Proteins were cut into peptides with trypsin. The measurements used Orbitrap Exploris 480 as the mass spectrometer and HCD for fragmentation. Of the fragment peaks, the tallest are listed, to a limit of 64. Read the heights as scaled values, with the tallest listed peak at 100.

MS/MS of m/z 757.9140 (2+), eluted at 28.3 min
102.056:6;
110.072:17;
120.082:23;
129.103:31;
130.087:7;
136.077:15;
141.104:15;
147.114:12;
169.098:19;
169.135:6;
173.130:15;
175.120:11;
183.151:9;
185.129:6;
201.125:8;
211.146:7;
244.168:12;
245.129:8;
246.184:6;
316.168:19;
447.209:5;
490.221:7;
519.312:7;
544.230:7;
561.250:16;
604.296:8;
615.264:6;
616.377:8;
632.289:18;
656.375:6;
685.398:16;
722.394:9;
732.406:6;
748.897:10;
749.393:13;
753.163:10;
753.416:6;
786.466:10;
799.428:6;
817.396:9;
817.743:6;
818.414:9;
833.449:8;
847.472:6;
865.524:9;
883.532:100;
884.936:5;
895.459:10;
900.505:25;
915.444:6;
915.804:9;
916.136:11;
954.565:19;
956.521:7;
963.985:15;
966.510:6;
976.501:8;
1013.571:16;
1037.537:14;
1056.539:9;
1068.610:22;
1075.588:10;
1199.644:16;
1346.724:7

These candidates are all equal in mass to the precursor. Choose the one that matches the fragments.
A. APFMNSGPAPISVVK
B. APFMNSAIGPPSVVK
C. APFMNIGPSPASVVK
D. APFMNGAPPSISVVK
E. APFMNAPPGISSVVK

Answer E: APFMNAPPGISSVVK.

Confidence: 0.99
Assigned peaks:
  883.53 y9
  129.10 y1-H2O
  120.08 immonium F
  1068.61 y11
  316.17 b3
  954.57 y10
  169.10 b2
  632.29 b6
  561.25 b5
  1199.64 y12
  173.13 internal IS-CO
  141.10 a2
  749.39 precursor-NH3^2
  147.11 y1
  786.47 y8
  748.90 precursor-H2O^2
  722.39 y14^2
  865.52 y9-H2O
  604.30 a6
  245.13 internal PF
  201.13 internal IS
  544.23 b5-NH3
  1346.72 y13
  130.09 y1-NH3
  519.31 y5
  246.18 y2
  615.26 b6-NH3
  447.21 b4